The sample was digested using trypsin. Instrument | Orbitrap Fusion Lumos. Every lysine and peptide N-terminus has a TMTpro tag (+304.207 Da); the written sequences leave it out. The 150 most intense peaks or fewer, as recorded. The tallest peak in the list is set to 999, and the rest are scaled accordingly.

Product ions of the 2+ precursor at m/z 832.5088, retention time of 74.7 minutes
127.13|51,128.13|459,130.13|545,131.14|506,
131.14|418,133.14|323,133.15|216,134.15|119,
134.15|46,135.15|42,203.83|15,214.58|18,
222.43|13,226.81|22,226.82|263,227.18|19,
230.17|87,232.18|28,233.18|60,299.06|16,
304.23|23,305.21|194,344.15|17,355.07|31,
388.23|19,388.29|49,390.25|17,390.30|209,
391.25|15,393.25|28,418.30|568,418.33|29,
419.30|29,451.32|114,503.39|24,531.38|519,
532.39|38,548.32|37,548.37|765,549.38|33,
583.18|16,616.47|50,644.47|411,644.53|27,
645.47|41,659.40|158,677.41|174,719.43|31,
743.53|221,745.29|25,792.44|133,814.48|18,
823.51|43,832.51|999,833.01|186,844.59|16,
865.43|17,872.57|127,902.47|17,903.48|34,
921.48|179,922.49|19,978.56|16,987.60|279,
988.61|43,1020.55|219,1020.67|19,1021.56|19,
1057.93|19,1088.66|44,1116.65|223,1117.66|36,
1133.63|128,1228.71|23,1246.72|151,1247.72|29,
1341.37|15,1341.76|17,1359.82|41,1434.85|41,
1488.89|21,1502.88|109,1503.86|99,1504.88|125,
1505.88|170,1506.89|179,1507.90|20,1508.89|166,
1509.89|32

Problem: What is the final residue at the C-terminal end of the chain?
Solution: Lysine, K.

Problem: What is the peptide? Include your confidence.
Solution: ILIVEDEPK
Certainty: 99%

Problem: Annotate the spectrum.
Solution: reporter ion (127.13), reporter ion (128.13), reporter ion (130.13), reporter ion (131.14), reporter ion (131.14), reporter ion (133.14), reporter ion (133.15), reporter ion (134.15), reporter ion (134.15), reporter ion (135.15), int(LI) (227.18), intact tag (305.21), int(VED) (344.15), a1 (390.30), b1 (418.30), b1 isotope (419.30), y1 (451.32), a2 (503.39), b2 (531.38), b2 isotope (532.39), y2 (548.37), y2 isotope (549.38), a3 (616.47), b3 (644.47), b3 isotope (645.47), y3-H2O (659.40), y3 (677.41), b4 (743.53), y4 (792.44), parent-H2O++ (823.51), parent++ (832.51), parent++ isotope (833.01), a5 (844.59), b5 (872.57), y5-H2O (903.48), y5 (921.48), y5 isotope (922.49), b6 (987.60), b6 isotope (988.61), y6 (1020.55), y6 isotope (1021.56), a7 (1088.66), b7 (1116.65), b7 isotope (1117.66), y7 (1133.63), y8-H2O (1228.71), y8 (1246.72), y8 isotope (1247.72)

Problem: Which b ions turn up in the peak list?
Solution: b1, b2, b3, b4, b5, b6 and b7.